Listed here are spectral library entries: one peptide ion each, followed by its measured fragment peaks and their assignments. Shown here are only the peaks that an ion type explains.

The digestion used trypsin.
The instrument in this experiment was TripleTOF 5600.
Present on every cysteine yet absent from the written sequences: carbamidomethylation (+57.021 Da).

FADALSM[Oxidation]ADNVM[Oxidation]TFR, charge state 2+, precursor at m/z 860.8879
- 175.118 <198> (y1)
- 219.110 <226> (b2)
- 322.182 <167> (y2)
- 334.138 <654> (b3)
- 405.184 <396> (b4)
- 423.236 <223> (y3)
- 490.267 <223> (a5)
- 518.268 <282> (b5)
- 570.271 <279> (y4)
- 605.294 <167> (b6)
- 658.808 <167> (y11²⁺)
- 783.394 <338> (y6)
- 823.379 <195> (b8)
- 898.420 <350> (y7)
- 969.452 <558> (y8)
- 1116.481 <310> (y9)
- 1151.514 <167> (b11)
- 1203.510 <999> (y10)
- 1316.605 <307> (y11)
Confidence: firm

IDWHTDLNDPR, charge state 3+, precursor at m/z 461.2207
- 110.070 <147> (imm. H)
- 157.107 <47> (y1-H2O)
- 255.145 <99> (y2-NH3)
- 272.170 <999> (y2)
- 324.146 <77> (internal WH)
- 729.349 <36> (y6)
- 768.323 <33> (b6)
- 830.402 <80> (y7)
- 881.422 <55> (b7)
- 1110.497 <110> (b9)
- 1250.542 <33> (y10-H2O)
- 1268.564 <55> (y10)
Confidence: firm